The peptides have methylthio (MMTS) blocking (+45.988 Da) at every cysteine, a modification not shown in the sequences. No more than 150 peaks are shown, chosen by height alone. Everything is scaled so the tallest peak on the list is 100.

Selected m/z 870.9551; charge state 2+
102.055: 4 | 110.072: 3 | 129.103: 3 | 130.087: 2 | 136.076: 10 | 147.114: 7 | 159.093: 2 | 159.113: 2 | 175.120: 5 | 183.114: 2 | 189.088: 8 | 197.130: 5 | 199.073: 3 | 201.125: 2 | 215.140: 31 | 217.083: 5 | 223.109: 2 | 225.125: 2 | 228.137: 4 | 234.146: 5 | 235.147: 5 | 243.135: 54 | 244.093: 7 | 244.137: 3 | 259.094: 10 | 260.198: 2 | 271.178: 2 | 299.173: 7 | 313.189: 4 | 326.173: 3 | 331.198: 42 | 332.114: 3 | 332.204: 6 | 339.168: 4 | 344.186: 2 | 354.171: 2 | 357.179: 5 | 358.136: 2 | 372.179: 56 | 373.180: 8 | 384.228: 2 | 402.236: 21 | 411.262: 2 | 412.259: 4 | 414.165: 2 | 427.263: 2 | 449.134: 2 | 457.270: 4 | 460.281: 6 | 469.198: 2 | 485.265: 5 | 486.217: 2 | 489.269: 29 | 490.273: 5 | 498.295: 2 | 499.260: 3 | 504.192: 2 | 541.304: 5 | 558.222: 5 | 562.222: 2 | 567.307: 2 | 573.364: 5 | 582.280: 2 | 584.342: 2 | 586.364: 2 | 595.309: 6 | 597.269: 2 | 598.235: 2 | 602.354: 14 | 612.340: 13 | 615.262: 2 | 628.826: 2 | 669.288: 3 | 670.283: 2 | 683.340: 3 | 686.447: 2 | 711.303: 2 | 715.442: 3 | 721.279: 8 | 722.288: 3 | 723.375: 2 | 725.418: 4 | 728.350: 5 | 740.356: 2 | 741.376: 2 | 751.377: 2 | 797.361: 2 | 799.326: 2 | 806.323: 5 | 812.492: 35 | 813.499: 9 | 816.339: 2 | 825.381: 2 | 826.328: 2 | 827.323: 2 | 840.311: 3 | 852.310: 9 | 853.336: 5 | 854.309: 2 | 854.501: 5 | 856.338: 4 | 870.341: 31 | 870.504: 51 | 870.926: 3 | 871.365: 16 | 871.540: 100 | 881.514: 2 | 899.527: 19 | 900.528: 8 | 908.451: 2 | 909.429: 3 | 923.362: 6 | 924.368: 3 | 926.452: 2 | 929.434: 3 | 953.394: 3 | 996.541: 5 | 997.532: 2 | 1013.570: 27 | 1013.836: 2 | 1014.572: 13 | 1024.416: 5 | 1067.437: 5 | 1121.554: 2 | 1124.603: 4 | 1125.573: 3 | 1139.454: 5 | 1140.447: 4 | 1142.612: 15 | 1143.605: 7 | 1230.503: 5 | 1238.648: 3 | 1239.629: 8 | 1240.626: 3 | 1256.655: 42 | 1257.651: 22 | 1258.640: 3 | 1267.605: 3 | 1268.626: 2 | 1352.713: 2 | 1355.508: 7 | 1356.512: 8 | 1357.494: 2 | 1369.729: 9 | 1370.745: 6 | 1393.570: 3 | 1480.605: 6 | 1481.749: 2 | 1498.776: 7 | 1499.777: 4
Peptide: IEEINENSPLLSAPSK
Confidence: confident
Calculated monoisotopic mass: 1739.8941 Da
Matched intensity: 55%
Protein match: Vacuolar basic amino acid transporter 4 (VBA4, Q04602)
Stretches of unproven order: I1-E2
Explained peaks: y1 +K (147.114); y2 +S (234.146); y3 +P (331.198); y4 +A (402.236); y5 +S (489.269); y6 +L (602.354); y7 +L (715.442); y8 +P (812.492); y9 +S (899.527); y10 +N (1013.570); y11 +E (1142.612); y12 +N (1256.655); y12^2 (628.826); y13 +I (1369.729); y14 +E (1498.776); b2 +IE (243.135); b3 +E (372.179); b4 +I (485.265); b6 +NE (728.350); b8 +NS (929.434); y1-H2O (129.103); y1-NH3 (130.087); y3-H2O (313.189); y4-H2O (384.228); y6-H2O (584.342); y9-H2O (881.514); y10-NH3 (996.541); y11-H2O (1124.603); y12-H2O (1238.648); y12-NH3 (1239.629); y13-NH3 (1352.713); y14-NH3 (1481.749); y14-NH3^2 (741.376); b2-H2O (225.125); b3-H2O (354.171); b5-NH3 (582.280); b10-H2O (1121.554); a2 (215.140); a3 (344.186); a4 (457.270); internal LS-H2O (183.114); internal LS (201.125); internal IN (228.137); internal NE (244.093); internal EE (259.094); internal EIN-H2O (339.168); internal EIN (357.179); internal NEN (358.136); internal SPLL (411.262); E immonium (102.055); b2 isotope (244.137); y3 isotope (332.204); b3 isotope (373.180); y5 isotope (490.273); y8 isotope (813.499); y9 isotope (900.528); y10 isotope (1014.572); y12-NH3 isotope (1240.626); y12 isotope (1257.651); y13 isotope (1370.745); y14 isotope (1499.777)

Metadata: Biological source: Saccharomyces cerevisiae. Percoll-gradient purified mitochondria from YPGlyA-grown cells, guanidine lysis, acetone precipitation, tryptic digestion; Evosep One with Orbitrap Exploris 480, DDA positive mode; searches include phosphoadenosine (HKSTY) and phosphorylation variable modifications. Sample details: material: mitochondria; method: Orbitrap Exploris 480, DDA positive mode. Cleaved with trypsin.